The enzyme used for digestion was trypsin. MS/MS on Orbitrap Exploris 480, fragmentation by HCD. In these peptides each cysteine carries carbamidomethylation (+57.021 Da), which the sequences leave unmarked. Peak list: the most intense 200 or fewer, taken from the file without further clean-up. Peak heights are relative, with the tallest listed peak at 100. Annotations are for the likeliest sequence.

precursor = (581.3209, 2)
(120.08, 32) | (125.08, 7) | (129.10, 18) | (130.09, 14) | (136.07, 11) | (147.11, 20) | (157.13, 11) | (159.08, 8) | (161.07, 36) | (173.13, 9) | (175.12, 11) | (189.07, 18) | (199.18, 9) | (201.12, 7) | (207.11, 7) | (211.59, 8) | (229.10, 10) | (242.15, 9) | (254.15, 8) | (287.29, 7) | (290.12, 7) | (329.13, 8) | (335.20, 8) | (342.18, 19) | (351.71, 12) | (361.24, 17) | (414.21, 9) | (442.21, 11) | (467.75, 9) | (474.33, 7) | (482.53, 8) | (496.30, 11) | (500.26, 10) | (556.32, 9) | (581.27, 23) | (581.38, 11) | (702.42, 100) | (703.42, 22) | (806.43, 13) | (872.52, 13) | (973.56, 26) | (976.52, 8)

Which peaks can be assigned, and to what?
y1 (147.11), y3 (361.24), y4 (474.33), y6 (702.42), y6 2+ (351.71), y8 (872.52), y9 (973.56), b2 (189.07), b3 (290.12), y1-H2O (129.10), y1-NH3 (130.09), b4-H2O (329.13), b5-H2O (442.21), a2 (161.07), internal-TG (159.08), internal-PM (229.10), internal-LPM (342.18), y6 M+1 (703.42)

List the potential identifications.
GMTGLPMIITK, 0.99

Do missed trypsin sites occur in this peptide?
None.

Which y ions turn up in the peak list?
y1, y3, y4, y6, y8 and y9.